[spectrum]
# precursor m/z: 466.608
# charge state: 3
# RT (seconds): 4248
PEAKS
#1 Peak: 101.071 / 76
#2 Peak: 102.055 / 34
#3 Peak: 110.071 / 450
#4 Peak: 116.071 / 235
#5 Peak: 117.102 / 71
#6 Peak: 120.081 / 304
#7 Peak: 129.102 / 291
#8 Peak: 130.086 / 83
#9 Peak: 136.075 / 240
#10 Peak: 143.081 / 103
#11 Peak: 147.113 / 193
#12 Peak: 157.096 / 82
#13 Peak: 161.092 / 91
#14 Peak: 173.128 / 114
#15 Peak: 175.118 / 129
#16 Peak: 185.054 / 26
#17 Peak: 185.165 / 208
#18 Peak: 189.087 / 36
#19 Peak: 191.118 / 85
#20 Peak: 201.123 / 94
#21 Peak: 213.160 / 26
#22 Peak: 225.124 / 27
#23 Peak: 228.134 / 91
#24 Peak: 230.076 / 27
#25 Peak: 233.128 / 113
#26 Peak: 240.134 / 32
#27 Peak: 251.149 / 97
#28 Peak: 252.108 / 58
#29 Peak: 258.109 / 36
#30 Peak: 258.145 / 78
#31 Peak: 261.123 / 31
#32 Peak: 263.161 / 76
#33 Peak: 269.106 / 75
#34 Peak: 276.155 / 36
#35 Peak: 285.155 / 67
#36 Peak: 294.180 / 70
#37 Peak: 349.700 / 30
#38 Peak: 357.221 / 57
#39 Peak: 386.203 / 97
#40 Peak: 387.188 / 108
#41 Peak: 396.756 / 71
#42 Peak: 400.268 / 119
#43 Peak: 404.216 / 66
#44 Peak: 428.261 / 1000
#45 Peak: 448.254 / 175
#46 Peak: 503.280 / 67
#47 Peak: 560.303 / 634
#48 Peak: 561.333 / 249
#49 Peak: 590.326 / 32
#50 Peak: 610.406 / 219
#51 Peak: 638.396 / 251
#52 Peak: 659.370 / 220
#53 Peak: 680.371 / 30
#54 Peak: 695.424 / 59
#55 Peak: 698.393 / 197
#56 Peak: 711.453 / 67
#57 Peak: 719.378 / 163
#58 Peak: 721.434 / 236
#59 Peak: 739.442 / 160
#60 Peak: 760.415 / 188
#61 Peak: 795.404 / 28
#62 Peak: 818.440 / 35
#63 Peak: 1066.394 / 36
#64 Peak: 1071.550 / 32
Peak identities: 147.113 y1, 276.155 y2, 404.216 y3, 503.280 y4, 560.303 y5, 659.370 y6, 760.415 y7, 357.221 b3, 428.261 b4, 263.161 b5^2, 638.396 b6, 739.442 b7, 129.102 y1-H2O, 130.086 y1-NH3, 258.145 y2-H2O, 386.203 y3-H2O, 387.188 y3-NH3, 721.434 b7-H2O, 400.268 a4, 610.406 a6, 711.453 a7, 157.096 int VG, 173.128 int SL-CO, 201.123 int SL, 228.134 int VQ, 258.109 int QE, 285.155 int GVQ, 101.071 Q immonium, 102.055 E immonium
Matches:
  RSLAPLTVGVQEK	99%
Matched intensity: 57%
Bonds covered: 10 of 12
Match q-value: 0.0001
Order taken from the database: R1-L3

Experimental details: Digested with trypsin. MS instrument: Q Exactive Plus.